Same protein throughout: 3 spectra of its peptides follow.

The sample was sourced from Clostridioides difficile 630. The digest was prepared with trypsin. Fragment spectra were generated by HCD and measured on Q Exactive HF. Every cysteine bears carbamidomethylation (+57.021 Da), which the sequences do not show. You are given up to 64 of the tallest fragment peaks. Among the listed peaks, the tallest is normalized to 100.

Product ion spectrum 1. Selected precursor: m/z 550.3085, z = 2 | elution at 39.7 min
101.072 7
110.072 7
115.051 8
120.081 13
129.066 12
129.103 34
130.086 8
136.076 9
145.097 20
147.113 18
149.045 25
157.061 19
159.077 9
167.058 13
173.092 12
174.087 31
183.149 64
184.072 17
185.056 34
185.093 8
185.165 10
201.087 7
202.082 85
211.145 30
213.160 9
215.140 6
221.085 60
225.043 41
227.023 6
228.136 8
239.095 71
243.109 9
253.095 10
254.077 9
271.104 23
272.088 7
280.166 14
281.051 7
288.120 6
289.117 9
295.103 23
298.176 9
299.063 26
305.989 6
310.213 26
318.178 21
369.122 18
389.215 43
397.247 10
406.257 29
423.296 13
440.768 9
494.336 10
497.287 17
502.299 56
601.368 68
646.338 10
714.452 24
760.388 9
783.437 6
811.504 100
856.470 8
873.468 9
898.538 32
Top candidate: NSSPIVLAGNK (99%)
Annotated peaks: y1 147.113, y3 318.178, y4 389.215, y5 502.299, y6 601.368, y7 714.452, y8 811.504, y8²⁺ 406.257, y9 898.538, b2 202.082, b3 289.117, y1-H2O 129.103, y1-NH3 130.086, y9-H2O²⁺ 440.768, b2-H2O 184.072, b2-NH3 185.056, b3-H2O 271.104, b3-NH3 272.088, a2 174.087, AG-CO internal 101.072, AG internal 129.066, PI-CO internal 183.149, SP internal 185.093, IV-CO internal 185.165, PI internal 211.145, IV internal 213.160, AGN internal 243.109, SPI-H2O internal 280.166, SPI internal 298.176, PIV internal 310.213, SPIV internal 397.247, PIVL internal 423.296, PIVLA internal 494.336

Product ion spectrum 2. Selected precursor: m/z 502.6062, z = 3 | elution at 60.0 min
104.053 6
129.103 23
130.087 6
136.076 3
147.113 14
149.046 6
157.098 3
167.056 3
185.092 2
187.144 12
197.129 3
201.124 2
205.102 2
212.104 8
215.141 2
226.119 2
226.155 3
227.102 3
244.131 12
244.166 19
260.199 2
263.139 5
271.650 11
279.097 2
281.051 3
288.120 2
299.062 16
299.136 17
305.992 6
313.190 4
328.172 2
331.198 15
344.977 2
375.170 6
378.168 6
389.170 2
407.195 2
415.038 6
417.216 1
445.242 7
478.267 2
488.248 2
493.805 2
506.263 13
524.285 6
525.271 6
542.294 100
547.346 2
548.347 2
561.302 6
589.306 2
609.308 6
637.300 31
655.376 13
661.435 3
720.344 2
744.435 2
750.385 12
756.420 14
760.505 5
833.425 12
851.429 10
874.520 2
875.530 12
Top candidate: KDYVMITIPNSPK (99%)
Annotated peaks: y1 147.113, y2 244.166, y3 331.198, y4 445.242, y5 542.294, y5²⁺ 271.650, y6 655.376, y7 756.420, b2 244.131, b3 407.195, b4 506.263, b5 637.300, b6 750.385, b7 851.429, y1-H2O 129.103, y1-NH3 130.087, y2-H2O 226.155, y3-H2O 313.190, y3-H2O²⁺ 157.098, y5-H2O 524.285, y5-NH3 525.271, y5-NH3²⁺ 263.139, b2-H2O 226.119, b2-NH3 227.102, b4-H2O 488.248, b7-H2O 833.425, b7-H2O²⁺ 417.216, a4 478.267, a5 609.308, SP internal 185.092, IT-CO internal 187.144, IT-H2O internal 197.129, PN internal 212.104, IT internal 215.141, DY internal 279.097, PNS internal 299.136, DYV internal 378.168, imm M 104.053, imm Y 136.076

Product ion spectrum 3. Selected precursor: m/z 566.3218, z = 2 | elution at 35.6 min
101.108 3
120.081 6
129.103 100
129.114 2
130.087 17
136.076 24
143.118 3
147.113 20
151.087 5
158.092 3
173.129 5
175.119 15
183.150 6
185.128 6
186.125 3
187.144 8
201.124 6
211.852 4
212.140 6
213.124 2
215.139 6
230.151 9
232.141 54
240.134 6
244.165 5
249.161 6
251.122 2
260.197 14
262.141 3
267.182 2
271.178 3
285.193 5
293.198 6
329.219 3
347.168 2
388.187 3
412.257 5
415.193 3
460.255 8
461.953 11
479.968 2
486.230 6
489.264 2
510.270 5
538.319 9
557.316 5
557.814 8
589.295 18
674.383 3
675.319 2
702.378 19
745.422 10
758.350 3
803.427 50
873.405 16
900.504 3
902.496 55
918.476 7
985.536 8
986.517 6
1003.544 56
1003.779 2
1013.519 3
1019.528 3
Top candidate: KTVTIELDGR (99%)
Annotated peaks: y1 175.119, y2 232.141, y3 347.168, y4 460.255, y5 589.295, y6 702.378, y7 803.427, y8 902.496, y9 1003.544, b2 230.151, b3 329.219, b8 900.504, y1-NH3 158.092, y9-H2O 985.536, y9-NH3 986.517, b2-H2O 212.140, b2-NH3 213.124, b4-H2O 412.257, a1 101.108, prec-H2O²⁺ 557.316, prec-NH3²⁺ 557.814, TV-CO internal 173.129, TI-CO internal 187.144, TV internal 201.124, TI internal 215.139, imm R 129.114

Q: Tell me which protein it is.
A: Cell surface protein cwp66 (cwp66, Q183M7).

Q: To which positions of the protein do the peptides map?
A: NSSPIVLAGNK (281-291), KTVTIELDGR (373-382), KDYVMITIPNSPK (524-536).

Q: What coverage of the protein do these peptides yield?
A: 6% of the sequence (34 out of 610 residues).